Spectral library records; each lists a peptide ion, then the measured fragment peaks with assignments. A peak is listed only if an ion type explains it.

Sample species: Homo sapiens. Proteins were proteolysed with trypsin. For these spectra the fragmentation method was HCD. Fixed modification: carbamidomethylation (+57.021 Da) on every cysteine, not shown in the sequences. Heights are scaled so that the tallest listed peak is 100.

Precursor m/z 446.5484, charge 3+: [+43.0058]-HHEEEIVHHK
129.102 29 = y1-H2O, 130.086 36 = y1-NH3, 147.113 21 = y1, 153.077 28 = a1, 181.072 20 = b1, 266.160 74 = y2-H2O, 284.171 100 = y2, 374.192 35 = int. VHH
403.218 23 = y3-H2O, 421.229 68 = y3, 440.872 21 = precursor-NH3+++, 520.298 72 = y4, 579.286 19 = y9++, 579.785 20 = y9++ isotope, 633.384 28 = y5, 705.256 36 = b5
Match probability: 99%